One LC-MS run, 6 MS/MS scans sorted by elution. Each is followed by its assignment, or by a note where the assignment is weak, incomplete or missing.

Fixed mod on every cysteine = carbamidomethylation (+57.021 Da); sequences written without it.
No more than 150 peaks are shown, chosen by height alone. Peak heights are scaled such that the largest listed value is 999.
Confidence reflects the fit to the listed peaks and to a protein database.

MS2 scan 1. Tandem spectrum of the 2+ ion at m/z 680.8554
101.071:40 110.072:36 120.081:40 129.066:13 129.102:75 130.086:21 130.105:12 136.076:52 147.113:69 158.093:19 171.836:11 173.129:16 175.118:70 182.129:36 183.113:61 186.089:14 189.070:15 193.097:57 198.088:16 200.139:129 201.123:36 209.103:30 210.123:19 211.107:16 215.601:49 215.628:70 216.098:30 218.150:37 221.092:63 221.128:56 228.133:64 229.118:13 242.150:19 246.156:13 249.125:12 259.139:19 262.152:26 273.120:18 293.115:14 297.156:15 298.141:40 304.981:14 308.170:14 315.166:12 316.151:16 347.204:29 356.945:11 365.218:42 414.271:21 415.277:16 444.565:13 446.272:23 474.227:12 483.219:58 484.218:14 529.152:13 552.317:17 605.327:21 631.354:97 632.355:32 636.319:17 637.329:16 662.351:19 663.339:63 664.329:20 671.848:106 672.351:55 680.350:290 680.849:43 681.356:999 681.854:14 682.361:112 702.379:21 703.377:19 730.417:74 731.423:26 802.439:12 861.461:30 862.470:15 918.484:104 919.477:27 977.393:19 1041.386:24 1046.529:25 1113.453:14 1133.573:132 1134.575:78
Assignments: no ion series assigned
Peptide: unidentified

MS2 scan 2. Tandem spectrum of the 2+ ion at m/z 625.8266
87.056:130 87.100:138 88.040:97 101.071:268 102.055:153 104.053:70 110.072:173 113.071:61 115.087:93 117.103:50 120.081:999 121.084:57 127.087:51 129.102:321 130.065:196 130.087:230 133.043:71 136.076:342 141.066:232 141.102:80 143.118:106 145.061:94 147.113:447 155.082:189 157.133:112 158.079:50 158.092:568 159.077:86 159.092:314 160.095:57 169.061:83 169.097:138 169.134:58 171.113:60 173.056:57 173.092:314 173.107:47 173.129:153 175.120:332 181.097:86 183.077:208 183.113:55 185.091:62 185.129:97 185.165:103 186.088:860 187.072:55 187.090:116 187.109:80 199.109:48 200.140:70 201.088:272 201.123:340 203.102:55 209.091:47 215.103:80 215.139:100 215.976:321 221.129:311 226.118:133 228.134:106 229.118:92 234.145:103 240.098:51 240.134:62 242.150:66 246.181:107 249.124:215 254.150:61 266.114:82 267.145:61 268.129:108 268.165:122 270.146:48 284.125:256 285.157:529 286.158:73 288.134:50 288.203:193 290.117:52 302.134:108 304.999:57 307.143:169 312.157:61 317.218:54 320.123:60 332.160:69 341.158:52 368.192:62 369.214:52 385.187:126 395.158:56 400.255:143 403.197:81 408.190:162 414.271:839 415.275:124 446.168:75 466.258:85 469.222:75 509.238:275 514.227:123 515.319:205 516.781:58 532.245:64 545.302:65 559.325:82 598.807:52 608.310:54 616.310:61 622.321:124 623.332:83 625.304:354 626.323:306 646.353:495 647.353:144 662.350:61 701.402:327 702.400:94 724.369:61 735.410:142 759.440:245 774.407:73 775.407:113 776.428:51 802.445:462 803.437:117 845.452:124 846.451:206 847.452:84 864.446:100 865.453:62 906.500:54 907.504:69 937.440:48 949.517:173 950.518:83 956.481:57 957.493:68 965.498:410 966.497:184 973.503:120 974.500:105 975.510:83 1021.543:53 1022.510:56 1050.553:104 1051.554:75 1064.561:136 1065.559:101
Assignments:
a1	87.056
immonium E	102.055
y1-H2O	129.102
y1-NH3	130.087
immonium C(cam)	133.043
y1	147.113
a2	158.092
b2-NH3	169.061
b2	186.088
b2+i	187.090
b3-H2O	267.145
b3-NH3	268.129
b3	285.157
b3+i	286.158
y2-NH3	290.117
y2	307.143
b4-H2O	368.192
y3	408.190
y4	509.238
y5	622.321
y6	735.410
y7	864.446
y7+i	865.453
y8	965.498
y8+i	966.497
y9	1064.561
y9+i	1065.559
Peptide: NAVTELLTTCK isolated at M+1 (almost certain, 99%)

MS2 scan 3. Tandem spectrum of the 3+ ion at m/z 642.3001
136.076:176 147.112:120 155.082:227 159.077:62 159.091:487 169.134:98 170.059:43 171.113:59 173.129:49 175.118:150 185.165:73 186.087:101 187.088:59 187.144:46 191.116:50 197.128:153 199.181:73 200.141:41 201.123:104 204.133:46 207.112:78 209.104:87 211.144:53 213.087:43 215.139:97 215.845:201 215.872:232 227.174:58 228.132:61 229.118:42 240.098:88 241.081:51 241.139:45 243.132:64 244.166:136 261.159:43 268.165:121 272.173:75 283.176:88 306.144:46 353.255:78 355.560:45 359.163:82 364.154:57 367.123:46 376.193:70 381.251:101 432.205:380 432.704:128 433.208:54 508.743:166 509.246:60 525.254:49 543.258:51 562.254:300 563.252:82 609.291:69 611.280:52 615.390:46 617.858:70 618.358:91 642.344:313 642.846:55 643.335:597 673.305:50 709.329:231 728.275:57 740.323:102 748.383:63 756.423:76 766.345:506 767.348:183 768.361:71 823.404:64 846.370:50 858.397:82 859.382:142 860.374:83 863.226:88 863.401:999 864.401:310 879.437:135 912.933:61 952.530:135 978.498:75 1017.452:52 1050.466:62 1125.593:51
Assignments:
PG internal	155.082
immonium W	159.091
y1	175.118
b2-H2O	240.098
b2-NH3	241.081
FL internal	261.159
y3-NH3	359.163
y3	376.193
y8(2+)	432.205
y8(2+)+i	432.704
y8(2+)+2i	433.208
y5	562.254
y5+i	563.252
b11-H2O(2+)	673.305
y6	709.329
y7	766.345
y7+i	767.348
y13-NH3(2+)	768.361
y8-NH3	846.370
b7-H2O	858.397
b7-NH3	859.382
y8	863.401
y8+i	864.401
Peptide: QEDN(+0.98)KFLWPGFGENSR (highly likely, 85%)

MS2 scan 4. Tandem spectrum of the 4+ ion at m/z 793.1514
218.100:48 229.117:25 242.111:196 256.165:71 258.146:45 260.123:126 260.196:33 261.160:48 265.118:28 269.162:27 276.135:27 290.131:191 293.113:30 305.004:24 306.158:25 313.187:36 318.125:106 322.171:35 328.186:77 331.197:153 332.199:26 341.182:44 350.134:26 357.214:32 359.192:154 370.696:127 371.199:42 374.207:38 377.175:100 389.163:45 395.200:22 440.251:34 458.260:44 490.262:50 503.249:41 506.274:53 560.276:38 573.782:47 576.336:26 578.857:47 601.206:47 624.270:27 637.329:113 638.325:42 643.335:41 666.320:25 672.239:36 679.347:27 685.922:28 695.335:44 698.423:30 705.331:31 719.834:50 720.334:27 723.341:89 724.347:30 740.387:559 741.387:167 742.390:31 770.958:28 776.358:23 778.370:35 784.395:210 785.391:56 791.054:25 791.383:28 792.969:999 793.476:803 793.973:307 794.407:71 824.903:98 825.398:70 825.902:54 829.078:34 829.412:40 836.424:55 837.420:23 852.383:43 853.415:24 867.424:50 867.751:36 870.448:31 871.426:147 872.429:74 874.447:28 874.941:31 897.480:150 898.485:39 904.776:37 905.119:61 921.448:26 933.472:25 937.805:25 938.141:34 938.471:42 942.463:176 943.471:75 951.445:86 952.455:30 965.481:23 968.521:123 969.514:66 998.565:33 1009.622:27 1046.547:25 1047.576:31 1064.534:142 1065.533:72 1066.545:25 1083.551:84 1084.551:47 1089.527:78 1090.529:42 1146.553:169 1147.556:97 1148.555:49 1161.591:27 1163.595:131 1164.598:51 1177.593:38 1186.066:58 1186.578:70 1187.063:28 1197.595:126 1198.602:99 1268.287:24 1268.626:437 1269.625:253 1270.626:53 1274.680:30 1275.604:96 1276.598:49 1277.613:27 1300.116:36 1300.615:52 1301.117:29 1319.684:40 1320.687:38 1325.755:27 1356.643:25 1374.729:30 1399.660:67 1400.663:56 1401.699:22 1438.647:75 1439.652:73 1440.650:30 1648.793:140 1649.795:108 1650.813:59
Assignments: no ion series assigned
Peptide: no reliable match

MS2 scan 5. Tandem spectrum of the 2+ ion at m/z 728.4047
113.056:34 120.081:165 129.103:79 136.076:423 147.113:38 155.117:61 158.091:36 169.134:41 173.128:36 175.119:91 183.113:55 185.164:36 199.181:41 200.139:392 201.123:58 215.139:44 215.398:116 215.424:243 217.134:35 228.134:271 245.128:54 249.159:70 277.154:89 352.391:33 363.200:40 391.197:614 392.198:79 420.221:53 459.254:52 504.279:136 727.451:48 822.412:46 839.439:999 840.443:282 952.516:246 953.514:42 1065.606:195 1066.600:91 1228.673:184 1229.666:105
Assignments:
immonium F	120.081
immonium Y	136.076
y1-NH3	158.091
y1	175.119
a2	200.139
PF-CO internal	217.134
b2	228.134
PF internal	245.128
LY-CO internal	249.159
LY internal	277.154
a3	363.200
b3	391.197
b3+i	392.198
y7(2+)	420.221
b4	504.279
y7-NH3	822.412
y7	839.439
y7+i	840.443
y8	952.516
y8+i	953.514
y9	1065.606
y10	1228.673
y10+i	1229.666
Peptide: NLYLIPFLYSGR (highly likely, 90%)

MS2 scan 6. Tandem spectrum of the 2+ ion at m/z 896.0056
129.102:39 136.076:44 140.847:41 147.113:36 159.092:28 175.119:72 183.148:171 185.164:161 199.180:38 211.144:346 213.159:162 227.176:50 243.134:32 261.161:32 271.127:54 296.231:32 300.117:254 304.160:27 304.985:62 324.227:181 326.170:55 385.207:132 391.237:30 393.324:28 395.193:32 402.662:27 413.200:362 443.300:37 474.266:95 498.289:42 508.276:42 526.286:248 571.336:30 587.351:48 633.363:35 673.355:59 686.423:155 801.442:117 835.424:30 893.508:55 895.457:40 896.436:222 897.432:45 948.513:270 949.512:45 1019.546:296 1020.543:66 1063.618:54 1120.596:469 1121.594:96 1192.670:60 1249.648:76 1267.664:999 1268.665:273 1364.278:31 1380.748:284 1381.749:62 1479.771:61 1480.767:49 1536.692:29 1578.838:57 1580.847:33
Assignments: no ion series assigned
Peptide: no reliable match

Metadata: Proteolysis was carried out with trypsin. The measurements used Q Exactive HF-X as the mass spectrometer and HCD for fragmentation.